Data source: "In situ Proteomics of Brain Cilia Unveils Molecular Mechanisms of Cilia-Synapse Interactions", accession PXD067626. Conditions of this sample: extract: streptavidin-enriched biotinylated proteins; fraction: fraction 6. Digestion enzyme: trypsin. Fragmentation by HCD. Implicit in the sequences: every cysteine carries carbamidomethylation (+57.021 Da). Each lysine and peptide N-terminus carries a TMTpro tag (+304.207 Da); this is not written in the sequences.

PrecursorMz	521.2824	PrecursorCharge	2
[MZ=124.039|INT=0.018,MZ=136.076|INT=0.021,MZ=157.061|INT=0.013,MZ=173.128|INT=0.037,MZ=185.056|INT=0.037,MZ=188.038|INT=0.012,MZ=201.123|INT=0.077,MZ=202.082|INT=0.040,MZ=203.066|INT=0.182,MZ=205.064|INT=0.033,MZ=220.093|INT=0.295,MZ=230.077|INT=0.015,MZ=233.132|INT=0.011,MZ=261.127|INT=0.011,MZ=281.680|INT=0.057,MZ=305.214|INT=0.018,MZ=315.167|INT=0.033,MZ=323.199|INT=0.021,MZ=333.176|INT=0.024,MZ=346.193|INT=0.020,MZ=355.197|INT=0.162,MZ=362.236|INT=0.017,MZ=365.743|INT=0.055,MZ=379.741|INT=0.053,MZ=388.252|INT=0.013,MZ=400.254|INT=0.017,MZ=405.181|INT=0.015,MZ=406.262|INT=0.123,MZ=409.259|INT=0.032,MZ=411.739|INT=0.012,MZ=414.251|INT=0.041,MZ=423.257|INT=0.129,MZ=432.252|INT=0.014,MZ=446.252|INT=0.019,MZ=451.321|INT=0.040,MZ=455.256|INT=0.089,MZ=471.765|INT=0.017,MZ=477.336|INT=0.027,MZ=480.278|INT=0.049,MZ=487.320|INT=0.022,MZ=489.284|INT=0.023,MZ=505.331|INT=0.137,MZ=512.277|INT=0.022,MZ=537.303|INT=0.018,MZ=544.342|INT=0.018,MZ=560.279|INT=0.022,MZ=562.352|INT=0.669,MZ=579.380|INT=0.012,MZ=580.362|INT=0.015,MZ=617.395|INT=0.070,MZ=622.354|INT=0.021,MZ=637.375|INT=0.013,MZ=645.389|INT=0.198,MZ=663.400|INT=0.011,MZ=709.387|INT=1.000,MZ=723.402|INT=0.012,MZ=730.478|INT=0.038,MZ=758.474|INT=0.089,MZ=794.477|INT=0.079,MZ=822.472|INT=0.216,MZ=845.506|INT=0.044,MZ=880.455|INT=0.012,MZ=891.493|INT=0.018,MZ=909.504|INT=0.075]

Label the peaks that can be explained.
220.093 [y2]; 333.176 [y3]; 406.262 [b1]; 505.331 [b2]; 562.352 [b3]; 709.387 [b4]; 822.472 [b5]; 909.504 [b6]; 202.082 [y2-H2O]; 203.066 [y2-NH3]; 315.167 [y3-H2O]; 487.320 [b2-H2O]; 544.342 [b3-H2O]; 645.389 [b4-CH4SO]; 758.474 [b5-CH4SO]; 845.506 [b6-CH4SO]; 891.493 [b6-H2O]; 477.336 [a2]; 794.477 [a5]; 489.284 [parent-CH4SO++]; 512.277 [parent-H2O++]; 173.128 [LS-CO internal]; 201.123 [LS internal]; 205.064 [GM(ox) internal]; 233.132 [M(ox)L-CO internal]; 261.127 [M(ox)L internal]; 405.181 [GM(ox)LS internal]; 305.214 [intact tag]

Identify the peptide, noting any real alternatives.
  TVGM(ox)LSN, 0.99